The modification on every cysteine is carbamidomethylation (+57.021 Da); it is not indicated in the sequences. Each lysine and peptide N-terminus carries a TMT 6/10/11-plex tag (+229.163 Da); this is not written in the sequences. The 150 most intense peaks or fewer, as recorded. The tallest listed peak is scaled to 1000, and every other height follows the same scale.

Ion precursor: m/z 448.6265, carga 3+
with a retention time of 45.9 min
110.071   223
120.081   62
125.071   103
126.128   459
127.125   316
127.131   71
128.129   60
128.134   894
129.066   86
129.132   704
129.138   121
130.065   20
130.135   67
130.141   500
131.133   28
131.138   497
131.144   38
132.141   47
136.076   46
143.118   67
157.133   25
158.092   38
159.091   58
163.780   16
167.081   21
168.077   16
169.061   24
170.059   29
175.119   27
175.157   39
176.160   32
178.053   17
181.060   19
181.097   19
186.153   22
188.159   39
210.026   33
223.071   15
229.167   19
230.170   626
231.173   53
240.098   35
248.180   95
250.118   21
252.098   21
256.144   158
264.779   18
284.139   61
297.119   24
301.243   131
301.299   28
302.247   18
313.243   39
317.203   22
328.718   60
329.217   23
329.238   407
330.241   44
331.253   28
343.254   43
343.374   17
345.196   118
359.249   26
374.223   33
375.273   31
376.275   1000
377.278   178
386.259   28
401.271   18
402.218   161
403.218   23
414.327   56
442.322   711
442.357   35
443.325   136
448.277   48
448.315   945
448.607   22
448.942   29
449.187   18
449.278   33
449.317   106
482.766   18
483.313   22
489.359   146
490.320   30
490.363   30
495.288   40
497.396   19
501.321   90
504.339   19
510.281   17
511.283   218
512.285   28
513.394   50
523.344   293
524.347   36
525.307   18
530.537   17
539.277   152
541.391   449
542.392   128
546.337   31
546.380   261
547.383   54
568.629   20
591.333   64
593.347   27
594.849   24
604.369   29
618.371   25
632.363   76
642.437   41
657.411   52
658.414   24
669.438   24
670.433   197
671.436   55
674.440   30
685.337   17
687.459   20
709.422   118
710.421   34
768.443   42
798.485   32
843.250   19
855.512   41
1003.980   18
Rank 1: VIVEQGIK
Posterior probability: 0.99
Calculated mass: 1342.8590 Da | Precursor mass error: -1.0 ppm | Share of listed intensity explained: 63% | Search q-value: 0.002 | Observed mass: 1342.858 Da | Stretches of unproven order: none
Assignments: 376.275 [y1], 128.134 [reporter ion], 442.322 [b2], 129.132 [reporter ion], 230.170 [whole tag], 130.141 [reporter ion], 131.138 [reporter ion], 126.128 [reporter ion], 541.391 [b3], 329.238 [b1], 127.125 [reporter ion], 546.380 [y3], 670.433 [b4], 377.278 [y1 13C], 489.359 [y2], 443.325 [b2 13C], 301.243 [a1], 542.392 [b3 13C], 129.138 [reporter ion], 127.131 [reporter ion], 130.135 [reporter ion], 128.129 [reporter ion], 414.327 [a2], 671.436 [b4 13C], 547.383 [y3 13C], 231.173 [whole tag 13C], 657.411 [y4-NH3], 513.394 [a3], 132.141 [reporter ion 13C], 330.241 [b1 13C], 642.437 [a4], 855.512 [b6], 131.144 [reporter ion], 798.485 [b5], 674.440 [y4], 490.363 [y2 13C], 131.133 [reporter ion], 359.249 [y1-NH3], 658.414 [y4-NH3 13C], 302.247 [a1 13C]

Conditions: Proteins were digested with trypsin.